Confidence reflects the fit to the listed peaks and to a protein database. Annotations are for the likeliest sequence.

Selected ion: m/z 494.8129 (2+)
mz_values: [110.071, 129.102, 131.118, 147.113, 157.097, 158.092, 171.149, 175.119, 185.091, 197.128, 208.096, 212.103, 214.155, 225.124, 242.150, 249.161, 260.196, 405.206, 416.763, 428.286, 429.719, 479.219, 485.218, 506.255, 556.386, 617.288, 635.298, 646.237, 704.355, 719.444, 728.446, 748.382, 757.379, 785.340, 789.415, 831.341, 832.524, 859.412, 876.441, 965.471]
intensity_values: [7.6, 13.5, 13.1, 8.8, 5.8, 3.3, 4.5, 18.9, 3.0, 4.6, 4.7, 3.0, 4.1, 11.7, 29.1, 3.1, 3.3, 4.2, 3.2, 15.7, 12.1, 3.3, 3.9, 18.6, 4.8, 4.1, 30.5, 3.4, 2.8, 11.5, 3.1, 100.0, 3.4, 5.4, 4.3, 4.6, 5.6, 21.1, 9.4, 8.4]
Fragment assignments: 147.11 -> y1 +K | 260.20 -> y2 +I | 428.29 -> y4 +PA | 556.39 -> y5 +K | 719.44 -> y6 +Y | 832.52 -> y7 +I | 416.76 -> y7++ | 157.10 -> b2 +GV | 129.10 -> a2
Interpretation: GVIYKPAIK
Estimated confidence: 0.99
Modifications: none
Chemical formula: C48H81N11O11
Theoretical neutral mass: 987.6117 Da
Matched intensity: 17%
Protein match: Carbonic anhydrase (CA12, F1MPL2)
Residues: 340-348
Protein's organism: Bos taurus
Stretches of unproven order: G1-V2, P6-A7

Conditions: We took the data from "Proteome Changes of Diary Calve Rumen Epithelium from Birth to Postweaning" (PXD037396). The sample derives from Bos taurus. Conditions of this sample: strain: Holstein; material: rumen epithelium. Peptides were generated by digestion with trypsin. Acquired on Q Exactive HF with HCD.